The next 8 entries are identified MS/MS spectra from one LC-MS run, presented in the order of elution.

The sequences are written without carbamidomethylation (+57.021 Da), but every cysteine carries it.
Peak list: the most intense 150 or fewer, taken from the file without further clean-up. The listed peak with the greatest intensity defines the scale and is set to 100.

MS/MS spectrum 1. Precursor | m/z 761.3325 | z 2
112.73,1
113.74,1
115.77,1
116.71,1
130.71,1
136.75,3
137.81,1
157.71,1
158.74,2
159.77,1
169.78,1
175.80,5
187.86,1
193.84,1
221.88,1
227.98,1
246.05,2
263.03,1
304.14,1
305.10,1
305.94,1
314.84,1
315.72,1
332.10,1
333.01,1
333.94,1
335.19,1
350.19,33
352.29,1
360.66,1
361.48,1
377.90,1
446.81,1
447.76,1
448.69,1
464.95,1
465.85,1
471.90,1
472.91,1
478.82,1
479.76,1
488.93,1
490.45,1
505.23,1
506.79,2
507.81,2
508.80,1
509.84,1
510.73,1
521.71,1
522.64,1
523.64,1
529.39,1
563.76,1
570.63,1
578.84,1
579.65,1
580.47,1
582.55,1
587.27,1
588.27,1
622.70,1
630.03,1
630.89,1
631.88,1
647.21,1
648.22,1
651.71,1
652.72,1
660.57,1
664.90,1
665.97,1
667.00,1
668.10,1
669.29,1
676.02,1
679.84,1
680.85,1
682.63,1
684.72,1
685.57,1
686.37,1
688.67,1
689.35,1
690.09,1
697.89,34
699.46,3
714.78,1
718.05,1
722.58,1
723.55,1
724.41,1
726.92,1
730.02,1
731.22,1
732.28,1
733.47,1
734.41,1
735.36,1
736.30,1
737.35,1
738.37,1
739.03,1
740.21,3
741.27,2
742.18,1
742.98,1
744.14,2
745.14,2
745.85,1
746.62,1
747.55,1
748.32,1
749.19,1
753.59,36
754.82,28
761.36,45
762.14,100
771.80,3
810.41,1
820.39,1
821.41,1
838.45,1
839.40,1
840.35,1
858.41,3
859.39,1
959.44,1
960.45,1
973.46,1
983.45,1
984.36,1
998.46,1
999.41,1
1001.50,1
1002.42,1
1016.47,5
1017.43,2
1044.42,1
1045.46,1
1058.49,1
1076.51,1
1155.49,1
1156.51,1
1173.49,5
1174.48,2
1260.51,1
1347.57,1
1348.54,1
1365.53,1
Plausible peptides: {"EAYRGSSSYGDSSR": "99%"}
Bond coverage: 4 of 13
Peak identities:
m/z 332.10: y_3-NH3
m/z 820.39: b_8-H2O
m/z 821.41: b_8-H2O isotope
m/z 838.45: b_8
m/z 839.40: b_8 isotope
m/z 858.41: y_8
m/z 859.39: y_8 isotope
m/z 1001.50: b_9
m/z 1002.42: b_9 isotope
m/z 1155.49: b_11-H2O
m/z 1156.51: b_11-H2O isotope
m/z 1173.49: b_11
m/z 1174.48: b_11 isotope

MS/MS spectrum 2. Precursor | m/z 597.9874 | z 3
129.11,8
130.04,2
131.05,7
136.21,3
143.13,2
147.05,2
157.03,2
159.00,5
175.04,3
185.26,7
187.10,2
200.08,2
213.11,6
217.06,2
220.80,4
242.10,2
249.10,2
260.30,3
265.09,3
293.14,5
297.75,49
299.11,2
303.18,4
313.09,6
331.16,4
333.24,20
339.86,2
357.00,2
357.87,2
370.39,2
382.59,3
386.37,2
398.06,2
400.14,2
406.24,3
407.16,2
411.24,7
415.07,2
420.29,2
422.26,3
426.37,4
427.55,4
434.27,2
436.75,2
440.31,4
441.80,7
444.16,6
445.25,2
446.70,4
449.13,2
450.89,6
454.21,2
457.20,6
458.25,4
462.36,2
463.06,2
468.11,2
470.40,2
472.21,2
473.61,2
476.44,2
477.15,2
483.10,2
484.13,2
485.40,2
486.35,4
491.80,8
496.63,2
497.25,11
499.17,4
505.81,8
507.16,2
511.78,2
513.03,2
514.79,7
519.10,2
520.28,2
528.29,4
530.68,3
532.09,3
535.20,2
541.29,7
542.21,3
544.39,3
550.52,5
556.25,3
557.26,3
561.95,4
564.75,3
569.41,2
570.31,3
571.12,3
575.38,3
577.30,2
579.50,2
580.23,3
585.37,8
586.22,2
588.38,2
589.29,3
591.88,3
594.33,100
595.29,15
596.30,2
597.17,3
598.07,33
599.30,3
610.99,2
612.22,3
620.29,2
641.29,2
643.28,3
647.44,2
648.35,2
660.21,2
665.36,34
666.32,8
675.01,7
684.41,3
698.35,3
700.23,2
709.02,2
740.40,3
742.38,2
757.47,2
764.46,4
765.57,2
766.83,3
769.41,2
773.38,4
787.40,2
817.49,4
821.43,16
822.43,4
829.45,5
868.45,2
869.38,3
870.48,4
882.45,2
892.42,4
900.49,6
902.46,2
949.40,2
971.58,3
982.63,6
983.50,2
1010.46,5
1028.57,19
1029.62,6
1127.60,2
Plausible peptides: {"SATAIKGAEAAGVAPGHQR": "99%"}
Bond coverage: 13 of 18
Peak identities:
m/z 159.00: b_2
m/z 175.04: y_1
m/z 242.10: b_3-H2O
m/z 297.75: y_5++
m/z 303.18: y_2
m/z 331.16: b_4
m/z 333.24: y_6++
m/z 440.31: y_3
m/z 444.16: b_5
m/z 445.25: b_5 isotope
m/z 497.25: y_4
m/z 505.81: b_12-H2O++ or y_16-H2O+++
m/z 594.33: y_5
m/z 595.29: y_5 isotope
m/z 665.36: y_6
m/z 666.32: y_6 isotope
m/z 764.46: y_7
m/z 765.57: y_7 isotope
m/z 821.43: y_8
m/z 822.43: y_8 isotope
m/z 829.45: b_9
m/z 892.42: y_9
m/z 900.49: b_10
m/z 971.58: b_11
m/z 1028.57: b_12
m/z 1029.62: b_12 isotope

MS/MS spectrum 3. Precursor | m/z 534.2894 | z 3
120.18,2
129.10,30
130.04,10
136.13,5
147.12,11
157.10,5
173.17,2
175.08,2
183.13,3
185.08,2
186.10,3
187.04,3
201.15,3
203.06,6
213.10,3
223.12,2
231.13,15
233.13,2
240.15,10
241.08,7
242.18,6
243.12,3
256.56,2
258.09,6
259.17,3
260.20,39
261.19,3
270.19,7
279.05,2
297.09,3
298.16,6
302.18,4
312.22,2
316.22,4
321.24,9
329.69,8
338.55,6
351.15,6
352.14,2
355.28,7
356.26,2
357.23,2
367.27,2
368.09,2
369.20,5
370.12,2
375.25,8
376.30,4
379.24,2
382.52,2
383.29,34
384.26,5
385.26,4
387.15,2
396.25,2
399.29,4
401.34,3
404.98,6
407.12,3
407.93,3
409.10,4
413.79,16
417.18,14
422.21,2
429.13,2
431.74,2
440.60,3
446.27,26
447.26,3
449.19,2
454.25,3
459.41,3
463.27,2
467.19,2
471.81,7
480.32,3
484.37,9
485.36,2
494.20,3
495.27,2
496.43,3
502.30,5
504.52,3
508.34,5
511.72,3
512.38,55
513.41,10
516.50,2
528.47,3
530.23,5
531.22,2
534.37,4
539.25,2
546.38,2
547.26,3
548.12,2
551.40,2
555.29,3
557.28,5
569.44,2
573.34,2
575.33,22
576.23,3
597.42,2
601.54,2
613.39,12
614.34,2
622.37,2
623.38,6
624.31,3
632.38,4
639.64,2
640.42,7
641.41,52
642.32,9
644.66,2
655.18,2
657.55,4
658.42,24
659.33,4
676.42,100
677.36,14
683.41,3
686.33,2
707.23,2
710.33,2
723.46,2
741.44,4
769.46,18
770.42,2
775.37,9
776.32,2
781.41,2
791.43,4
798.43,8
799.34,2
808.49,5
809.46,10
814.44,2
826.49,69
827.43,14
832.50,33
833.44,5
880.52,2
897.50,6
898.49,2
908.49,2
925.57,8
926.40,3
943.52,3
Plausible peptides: {"RLLEEQGVTEADLK": "99%"}
Bond coverage: 12 of 13
Peak identities:
m/z 129.10: y_1-H2O or a_1
m/z 147.12: y_1
m/z 260.20: y_2
m/z 270.19: b_2
m/z 321.24: b_5++
m/z 355.28: a_3
m/z 375.25: y_3
m/z 383.29: b_3
m/z 384.26: b_3 isotope
m/z 413.79: b_7++
m/z 417.18: y_8++
m/z 446.27: y_4
m/z 447.26: y_4 isotope
m/z 484.37: a_4
m/z 512.38: b_4
m/z 513.41: b_4 isotope
m/z 575.33: y_5
m/z 576.23: y_5 isotope
m/z 613.39: a_5
m/z 641.41: b_5
m/z 642.32: b_5 isotope
m/z 658.42: y_6-H2O
m/z 676.42: y_6
m/z 677.36: y_6 isotope
m/z 769.46: b_6
m/z 770.42: b_6 isotope
m/z 775.37: y_7
m/z 776.32: y_7 isotope
m/z 809.46: b_7-NH3
m/z 826.49: b_7
m/z 827.43: b_7 isotope
m/z 832.50: y_8
m/z 833.44: y_8 isotope
m/z 925.57: b_8
m/z 926.40: b_8 isotope

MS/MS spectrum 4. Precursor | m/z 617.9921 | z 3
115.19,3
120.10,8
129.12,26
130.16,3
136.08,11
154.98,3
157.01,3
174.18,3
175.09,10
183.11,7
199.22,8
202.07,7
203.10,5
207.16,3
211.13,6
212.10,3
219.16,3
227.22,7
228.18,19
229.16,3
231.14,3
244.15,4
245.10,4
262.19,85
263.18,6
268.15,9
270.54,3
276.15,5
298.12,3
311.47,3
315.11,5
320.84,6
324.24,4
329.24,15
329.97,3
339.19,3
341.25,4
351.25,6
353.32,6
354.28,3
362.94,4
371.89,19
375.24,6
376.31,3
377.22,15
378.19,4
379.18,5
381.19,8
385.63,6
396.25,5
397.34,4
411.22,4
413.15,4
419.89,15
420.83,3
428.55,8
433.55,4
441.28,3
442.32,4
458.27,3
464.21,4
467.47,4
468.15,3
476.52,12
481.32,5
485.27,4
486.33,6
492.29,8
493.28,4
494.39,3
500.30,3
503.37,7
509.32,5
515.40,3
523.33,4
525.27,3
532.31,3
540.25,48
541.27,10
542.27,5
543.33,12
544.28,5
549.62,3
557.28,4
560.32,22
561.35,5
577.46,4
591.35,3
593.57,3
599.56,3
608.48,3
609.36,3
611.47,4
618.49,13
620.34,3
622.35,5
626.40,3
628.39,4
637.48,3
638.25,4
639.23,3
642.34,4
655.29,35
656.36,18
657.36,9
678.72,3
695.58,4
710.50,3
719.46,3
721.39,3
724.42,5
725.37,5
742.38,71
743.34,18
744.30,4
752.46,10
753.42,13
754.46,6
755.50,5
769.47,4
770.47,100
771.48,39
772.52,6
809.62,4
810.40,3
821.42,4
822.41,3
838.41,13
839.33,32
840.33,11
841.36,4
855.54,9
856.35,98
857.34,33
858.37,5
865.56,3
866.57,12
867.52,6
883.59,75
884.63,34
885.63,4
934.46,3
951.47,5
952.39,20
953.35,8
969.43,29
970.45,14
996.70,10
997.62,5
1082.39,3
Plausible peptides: {"KVFQGPLILNSDYDSR": "99%"}
Bond coverage: 14 of 15
Peak identities:
m/z 120.10: immonium F
m/z 136.08: immonium Y
m/z 175.09: y_1
m/z 228.18: b_2
m/z 262.19: y_2
m/z 329.24: b_6++
m/z 371.89: y_6++
m/z 375.24: b_3
m/z 377.22: y_3
m/z 378.19: y_3 isotope
m/z 503.37: b_4
m/z 540.25: y_4
m/z 541.27: y_4 isotope
m/z 543.33: b_5-NH3
m/z 544.28: b_5-NH3 isotope
m/z 560.32: b_5
m/z 561.35: b_5 isotope
m/z 655.29: y_5
m/z 656.36: y_5 isotope
m/z 742.38: y_6
m/z 743.34: y_6 isotope
m/z 752.46: b_7-H2O
m/z 753.42: b_7-NH3
m/z 754.46: b_7-NH3 isotope
m/z 770.47: b_7
m/z 771.48: b_7 isotope
m/z 838.41: y_7-H2O
m/z 839.33: b_15++ or y_7-NH3
m/z 856.35: y_7
m/z 857.34: y_7 isotope
m/z 866.57: b_8-NH3
m/z 867.52: b_8-NH3 isotope
m/z 883.59: b_8
m/z 884.63: b_8 isotope
m/z 952.39: y_8-NH3
m/z 953.35: y_8-NH3 isotope
m/z 969.43: y_8
m/z 970.45: y_8 isotope
m/z 996.70: b_9
m/z 997.62: b_9 isotope

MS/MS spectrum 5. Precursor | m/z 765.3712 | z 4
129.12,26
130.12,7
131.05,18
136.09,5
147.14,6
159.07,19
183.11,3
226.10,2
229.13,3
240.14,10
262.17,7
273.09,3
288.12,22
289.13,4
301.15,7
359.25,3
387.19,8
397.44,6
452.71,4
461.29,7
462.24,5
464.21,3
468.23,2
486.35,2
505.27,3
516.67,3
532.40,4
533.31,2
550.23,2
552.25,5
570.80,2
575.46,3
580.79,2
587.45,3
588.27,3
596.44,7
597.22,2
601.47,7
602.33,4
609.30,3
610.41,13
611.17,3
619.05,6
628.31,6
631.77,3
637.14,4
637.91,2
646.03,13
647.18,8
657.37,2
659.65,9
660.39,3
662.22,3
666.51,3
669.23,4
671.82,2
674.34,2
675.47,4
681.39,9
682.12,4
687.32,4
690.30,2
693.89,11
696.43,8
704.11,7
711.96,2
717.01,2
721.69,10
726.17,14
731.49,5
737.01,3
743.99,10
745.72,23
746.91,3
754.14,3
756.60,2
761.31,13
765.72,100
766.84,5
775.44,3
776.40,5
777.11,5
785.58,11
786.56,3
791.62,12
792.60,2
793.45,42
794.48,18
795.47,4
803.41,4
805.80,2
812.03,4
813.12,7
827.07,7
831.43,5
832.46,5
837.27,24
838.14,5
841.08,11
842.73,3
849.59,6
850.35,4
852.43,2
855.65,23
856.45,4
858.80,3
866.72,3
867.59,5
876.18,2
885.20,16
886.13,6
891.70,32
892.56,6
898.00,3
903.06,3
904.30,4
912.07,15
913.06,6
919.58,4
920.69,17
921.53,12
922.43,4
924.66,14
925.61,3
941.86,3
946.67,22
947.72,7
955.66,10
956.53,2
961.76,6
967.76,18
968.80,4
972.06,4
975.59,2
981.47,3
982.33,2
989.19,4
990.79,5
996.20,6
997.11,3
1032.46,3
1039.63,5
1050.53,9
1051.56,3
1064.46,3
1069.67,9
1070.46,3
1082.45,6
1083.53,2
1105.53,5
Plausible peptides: {"SAEVYHYMTHAAQYGLSVEKPSFSLDK": "99%"}
Bond coverage: 22 of 26
Peak identities:
m/z 129.12: y_1-H2O
m/z 131.05: a_2
m/z 136.09: immonium Y
m/z 147.14: y_1
m/z 159.07: b_2
m/z 262.17: y_2
m/z 288.12: b_3
m/z 387.19: b_4
m/z 550.23: b_5
m/z 609.30: y_5
m/z 610.41: b_10++
m/z 646.03: b_11++
m/z 681.39: b_12++
m/z 687.32: b_6
m/z 696.43: y_6
m/z 704.11: y_13++
m/z 745.72: b_13++
m/z 775.44: y_7-H2O
m/z 785.58: y_14++
m/z 793.45: y_7
m/z 794.48: y_7 isotope
m/z 827.07: b_14++
m/z 837.27: y_22+++
m/z 849.59: y_15++
m/z 855.65: b_15++
m/z 885.20: y_16++
m/z 891.70: y_23+++
m/z 912.07: b_16++
m/z 920.69: y_17++
m/z 924.66: y_24+++
m/z 946.67: b_17-H2O++
m/z 955.66: b_17++
m/z 967.76: y_25+++
m/z 981.47: b_8
m/z 982.33: b_8 isotope
m/z 989.19: y_18++
m/z 1039.63: y_19++
m/z 1050.53: y_9
m/z 1051.56: y_9 isotope
m/z 1064.46: b_9-H2O
m/z 1069.67: b_19++
m/z 1082.45: b_9
m/z 1083.53: b_9 isotope

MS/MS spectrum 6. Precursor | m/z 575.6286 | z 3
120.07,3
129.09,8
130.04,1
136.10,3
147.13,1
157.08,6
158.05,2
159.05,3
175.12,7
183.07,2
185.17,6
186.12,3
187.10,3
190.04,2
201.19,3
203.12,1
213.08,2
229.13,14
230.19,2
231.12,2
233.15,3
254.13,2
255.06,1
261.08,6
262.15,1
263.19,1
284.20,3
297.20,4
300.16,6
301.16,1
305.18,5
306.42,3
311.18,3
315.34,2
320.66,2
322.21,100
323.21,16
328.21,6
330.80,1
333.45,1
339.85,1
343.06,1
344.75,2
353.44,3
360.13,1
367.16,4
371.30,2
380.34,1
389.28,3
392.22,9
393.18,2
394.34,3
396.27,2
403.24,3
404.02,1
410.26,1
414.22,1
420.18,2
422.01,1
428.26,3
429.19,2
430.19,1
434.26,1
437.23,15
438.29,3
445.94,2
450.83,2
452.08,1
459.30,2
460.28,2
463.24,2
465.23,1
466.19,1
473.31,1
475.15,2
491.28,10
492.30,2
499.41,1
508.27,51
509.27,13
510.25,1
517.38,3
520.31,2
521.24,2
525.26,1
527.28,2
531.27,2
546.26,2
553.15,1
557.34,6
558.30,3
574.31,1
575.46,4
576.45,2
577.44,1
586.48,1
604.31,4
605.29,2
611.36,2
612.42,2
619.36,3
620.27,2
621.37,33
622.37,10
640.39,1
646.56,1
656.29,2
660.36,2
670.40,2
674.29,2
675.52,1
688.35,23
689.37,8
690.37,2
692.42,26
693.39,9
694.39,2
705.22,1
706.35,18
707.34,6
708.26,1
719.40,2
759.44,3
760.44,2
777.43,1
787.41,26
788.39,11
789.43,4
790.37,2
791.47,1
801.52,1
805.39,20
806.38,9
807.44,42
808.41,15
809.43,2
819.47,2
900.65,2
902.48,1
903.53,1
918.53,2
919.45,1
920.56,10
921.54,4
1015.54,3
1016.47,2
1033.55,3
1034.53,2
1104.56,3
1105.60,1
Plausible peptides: {"EGKPYMVLDAIADFR": "99%"}
Bond coverage: 10 of 14
Peak identities:
m/z 120.07: immonium F
m/z 136.10: immonium Y
m/z 157.08: y_1-H2O
m/z 175.12: y_1
m/z 187.10: b_2
m/z 297.20: b_3-H2O
m/z 305.18: y_2-NH3
m/z 322.21: y_2
m/z 403.24: b_7++
m/z 437.23: y_3
m/z 438.29: y_3 isotope
m/z 491.28: y_4-NH3
m/z 492.30: y_4-NH3 isotope
m/z 508.27: y_4
m/z 509.27: y_4 isotope
m/z 517.38: b_9++
m/z 557.34: b_5-H2O
m/z 604.31: y_5-NH3
m/z 621.37: y_5
m/z 622.37: y_5 isotope
m/z 688.35: b_6-H2O
m/z 692.42: y_6
m/z 693.39: y_6 isotope
m/z 706.35: b_6
m/z 707.34: b_6 isotope
m/z 787.41: b_7-H2O
m/z 788.39: b_7-H2O isotope
m/z 805.39: b_7
m/z 806.38: b_7 isotope
m/z 807.44: y_7
m/z 808.41: y_7 isotope
m/z 918.53: b_8
m/z 919.45: b_8 isotope
m/z 920.56: y_8
m/z 921.54: y_8 isotope
m/z 1015.54: b_9-H2O
m/z 1033.55: b_9
m/z 1034.53: b_9 isotope
m/z 1104.56: b_10
m/z 1105.60: b_10 isotope

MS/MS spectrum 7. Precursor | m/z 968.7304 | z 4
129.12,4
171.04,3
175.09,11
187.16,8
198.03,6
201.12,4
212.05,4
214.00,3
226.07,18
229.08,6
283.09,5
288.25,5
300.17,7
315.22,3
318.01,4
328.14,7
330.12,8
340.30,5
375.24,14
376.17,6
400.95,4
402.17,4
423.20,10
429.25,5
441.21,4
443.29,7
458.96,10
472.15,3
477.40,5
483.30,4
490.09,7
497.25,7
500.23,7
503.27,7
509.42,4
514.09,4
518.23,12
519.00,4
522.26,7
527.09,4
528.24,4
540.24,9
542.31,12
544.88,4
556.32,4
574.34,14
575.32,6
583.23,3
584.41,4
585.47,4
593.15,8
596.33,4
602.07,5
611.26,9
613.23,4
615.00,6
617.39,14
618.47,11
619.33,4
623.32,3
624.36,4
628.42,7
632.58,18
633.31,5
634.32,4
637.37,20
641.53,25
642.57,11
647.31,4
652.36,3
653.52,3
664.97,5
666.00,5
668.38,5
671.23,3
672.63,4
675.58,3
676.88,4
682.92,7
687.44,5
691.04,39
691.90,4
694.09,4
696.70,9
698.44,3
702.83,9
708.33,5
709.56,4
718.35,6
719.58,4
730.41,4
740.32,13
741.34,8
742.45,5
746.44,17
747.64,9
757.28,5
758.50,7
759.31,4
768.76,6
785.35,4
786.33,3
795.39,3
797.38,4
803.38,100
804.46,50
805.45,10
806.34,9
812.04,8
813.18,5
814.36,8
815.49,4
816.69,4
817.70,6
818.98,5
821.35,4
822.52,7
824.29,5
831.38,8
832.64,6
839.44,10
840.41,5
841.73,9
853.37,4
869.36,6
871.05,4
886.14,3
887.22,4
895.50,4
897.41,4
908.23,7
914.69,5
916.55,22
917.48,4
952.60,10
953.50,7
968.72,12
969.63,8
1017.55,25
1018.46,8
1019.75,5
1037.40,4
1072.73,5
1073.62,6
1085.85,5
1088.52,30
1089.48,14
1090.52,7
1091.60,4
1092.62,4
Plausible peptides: {"TSDDVEALKNEAMPQGGTVAEVLTNNVATIGENQSLR": "99%"}
Bond coverage: 17 of 36
Peak identities:
m/z 175.09: y_1
m/z 288.25: y_2
m/z 375.24: y_3
m/z 458.96: y_8++
m/z 503.27: y_4
m/z 518.23: b_5
m/z 617.39: y_5
m/z 637.37: b_12++
m/z 647.31: b_6
m/z 702.83: b_13++
m/z 718.35: b_7
m/z 746.44: y_6
m/z 803.38: y_7
m/z 804.46: y_7 isotope
m/z 831.38: b_8
m/z 916.55: y_8
m/z 917.48: y_8 isotope
m/z 1017.55: y_9
m/z 1018.46: y_9 isotope
m/z 1073.62: b_10
m/z 1088.52: y_10
m/z 1089.48: y_10 isotope

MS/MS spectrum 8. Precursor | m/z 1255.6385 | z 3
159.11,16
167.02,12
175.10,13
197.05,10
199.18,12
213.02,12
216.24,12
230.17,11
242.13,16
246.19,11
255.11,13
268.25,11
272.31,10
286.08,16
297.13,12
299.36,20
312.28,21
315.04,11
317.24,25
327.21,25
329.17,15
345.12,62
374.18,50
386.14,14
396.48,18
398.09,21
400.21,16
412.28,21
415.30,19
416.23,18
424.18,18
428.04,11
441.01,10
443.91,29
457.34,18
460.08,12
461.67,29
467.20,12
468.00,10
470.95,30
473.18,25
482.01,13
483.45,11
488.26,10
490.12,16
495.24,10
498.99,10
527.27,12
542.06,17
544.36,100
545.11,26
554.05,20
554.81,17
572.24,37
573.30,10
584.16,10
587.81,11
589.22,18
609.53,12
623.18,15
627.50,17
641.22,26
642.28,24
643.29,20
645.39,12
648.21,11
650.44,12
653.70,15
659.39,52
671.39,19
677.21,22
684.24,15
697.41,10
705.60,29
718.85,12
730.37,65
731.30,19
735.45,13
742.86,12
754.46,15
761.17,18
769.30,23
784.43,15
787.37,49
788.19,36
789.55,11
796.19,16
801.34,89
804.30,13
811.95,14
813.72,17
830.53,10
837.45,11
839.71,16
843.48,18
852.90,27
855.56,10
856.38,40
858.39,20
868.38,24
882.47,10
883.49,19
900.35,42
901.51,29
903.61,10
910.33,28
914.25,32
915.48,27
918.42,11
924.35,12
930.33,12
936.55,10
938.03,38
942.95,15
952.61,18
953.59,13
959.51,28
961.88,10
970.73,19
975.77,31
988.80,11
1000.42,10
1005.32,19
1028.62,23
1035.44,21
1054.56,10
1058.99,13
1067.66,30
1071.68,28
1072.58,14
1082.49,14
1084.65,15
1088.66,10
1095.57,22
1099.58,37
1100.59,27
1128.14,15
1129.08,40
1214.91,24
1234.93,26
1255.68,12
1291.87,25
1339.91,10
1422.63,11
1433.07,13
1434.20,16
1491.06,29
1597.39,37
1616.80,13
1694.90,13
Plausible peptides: {"VSSGLQSQLGLIDPDIRQLESDQADANLAADAVQAR": "99%"}
Bond coverage: 15 of 35
Peak identities:
m/z 159.11: a_2
m/z 175.10: y_1
m/z 246.19: y_2 or a_3
m/z 374.18: y_3
m/z 473.18: y_4
m/z 544.36: y_5
m/z 572.24: b_6
m/z 573.30: b_6 isotope
m/z 659.39: y_6 or b_7
m/z 730.37: y_7
m/z 731.30: y_7 isotope
m/z 787.37: b_8
m/z 801.34: y_8
m/z 882.47: b_9-H2O
m/z 900.35: b_9
m/z 901.51: b_9 isotope
m/z 914.25: y_9
m/z 1028.62: y_10
m/z 1071.68: y_20++
m/z 1099.58: y_11
m/z 1100.59: y_11 isotope
m/z 1128.14: y_21++
m/z 1291.87: y_24++
m/z 1597.39: y_30++

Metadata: Species listed for the study: Rhizobium sp. Leaf68 and Sphingomonas sp. Leaf257. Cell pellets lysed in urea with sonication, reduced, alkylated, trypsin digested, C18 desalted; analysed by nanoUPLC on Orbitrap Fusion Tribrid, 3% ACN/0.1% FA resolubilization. Cleavage enzyme: trypsin. How were the spectra acquired? On Orbitrap Fusion, using HCD. Expect fragment mass errors of up to 0.5 m/z.